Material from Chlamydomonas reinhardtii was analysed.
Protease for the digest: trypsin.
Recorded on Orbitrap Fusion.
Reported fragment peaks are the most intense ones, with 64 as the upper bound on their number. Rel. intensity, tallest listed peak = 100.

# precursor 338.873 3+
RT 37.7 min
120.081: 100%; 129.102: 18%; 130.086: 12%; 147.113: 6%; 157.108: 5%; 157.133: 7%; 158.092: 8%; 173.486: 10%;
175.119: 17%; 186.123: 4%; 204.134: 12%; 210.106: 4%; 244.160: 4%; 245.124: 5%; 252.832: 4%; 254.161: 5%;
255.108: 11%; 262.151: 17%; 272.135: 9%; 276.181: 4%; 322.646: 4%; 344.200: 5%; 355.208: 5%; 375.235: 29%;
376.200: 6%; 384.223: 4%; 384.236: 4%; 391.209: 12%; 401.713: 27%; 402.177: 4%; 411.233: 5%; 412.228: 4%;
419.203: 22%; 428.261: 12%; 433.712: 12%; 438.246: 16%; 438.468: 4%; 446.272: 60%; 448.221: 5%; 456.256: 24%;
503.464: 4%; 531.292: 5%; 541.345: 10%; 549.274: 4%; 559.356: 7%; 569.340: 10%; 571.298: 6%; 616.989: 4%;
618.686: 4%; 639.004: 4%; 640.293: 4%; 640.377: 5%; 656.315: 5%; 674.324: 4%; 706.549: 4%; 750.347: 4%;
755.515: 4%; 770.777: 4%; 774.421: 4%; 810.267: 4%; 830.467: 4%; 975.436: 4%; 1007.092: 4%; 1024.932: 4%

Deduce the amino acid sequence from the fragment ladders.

In neutral form, the 3+ precursor at m/z 338.873 has a mass of 1013.597 Da.

y ladder from the C-terminus, baseline water + proton = 19.018:
y1 175.119: +156.101 = R
y2 262.151: +87.032 = S
y3 375.235: +113.084 = L/I
y4 446.272: +71.037 = A
y5 559.356: +113.084 = L/I
Subtract the last y ion from the whole peptide (MH+): 455.25 = a gap, left open

b ladder from the N-terminus, baseline proton = 1.007:
b2 254.161: +253.154 = maybe P + R; order not shown
b3 355.208: +101.047 = T
b4 456.256: +101.048 = T
b5 569.340: +113.084 = L/I
b6 640.377: +71.037 = A
Spacing between the final b ion and MH+ minus water: 356.22 = a gap, left open

Putting the steps together: {253.154}TTLALSR. This is not a full sequence. Mass does not tell L from I, so L stands for either.

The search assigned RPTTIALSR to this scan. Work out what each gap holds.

RP weighs 253.154, for the gap of 253.154.
Total: 1013.598 Da calculated, 1013.597 Da from the precursor.

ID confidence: 0.99
Marked peaks: 446.272 [y4]; 375.235 [y3]; 456.256 [b4]; 262.151 [y2]; 175.119 [y1]; 438.246 [b4-18]; 428.261 [y4-18]; 569.340 [b5]; 541.345 [y5-18]; 158.092 [y1-17]; 559.356 [y5]; 245.124 [y2-17]; 355.208 [b3]; 640.377 [b6]; 254.161 [b2]; 157.108 [y1-18]